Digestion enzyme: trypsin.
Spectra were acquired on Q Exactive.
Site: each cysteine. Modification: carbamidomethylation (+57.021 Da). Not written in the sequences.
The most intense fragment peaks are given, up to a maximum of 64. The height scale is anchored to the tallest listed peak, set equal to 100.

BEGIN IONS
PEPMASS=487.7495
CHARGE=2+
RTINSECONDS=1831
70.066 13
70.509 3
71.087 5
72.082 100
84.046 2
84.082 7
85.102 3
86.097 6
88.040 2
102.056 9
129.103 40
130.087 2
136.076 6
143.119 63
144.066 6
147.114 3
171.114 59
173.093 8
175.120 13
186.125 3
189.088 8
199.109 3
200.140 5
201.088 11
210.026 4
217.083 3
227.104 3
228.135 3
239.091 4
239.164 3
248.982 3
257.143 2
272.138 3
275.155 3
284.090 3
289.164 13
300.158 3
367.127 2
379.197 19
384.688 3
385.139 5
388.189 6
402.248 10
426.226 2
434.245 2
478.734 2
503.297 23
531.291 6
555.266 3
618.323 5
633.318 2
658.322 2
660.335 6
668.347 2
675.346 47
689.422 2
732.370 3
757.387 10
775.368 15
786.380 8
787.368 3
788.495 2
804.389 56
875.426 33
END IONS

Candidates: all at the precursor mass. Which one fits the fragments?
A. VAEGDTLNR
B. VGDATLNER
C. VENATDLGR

A: VAEGDTLNR.

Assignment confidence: secure, 99%
Matched peaks: {"imm(V)": 72.082, "a(2)+": 143.119, "b(2)+": 171.114, "y(7)+": 804.389, "y(6)+": 675.346, "y(8)+": 875.426, "y(4)+": 503.297, "y(1)+": 175.120, "y(2)+": 289.164, "internal AE": 201.088, "y(3)+": 402.248, "imm(E)": 102.056, "internal DT-CO": 189.088, "y(7)-H2O+": 786.380, "internal AE-CO": 173.093, "imm(L/I)": 86.097, "y(5)+": 618.323, "internal LN-CO": 200.140, "b(3)+": 300.158, "y(7)-NH3+": 787.368, "internal LN": 228.135, "y(2)-NH3+": 272.138, "internal DT": 217.083, "imm(E-H2O)": 84.046, "y(6)-NH3+": 658.322, "imm(D)": 88.040}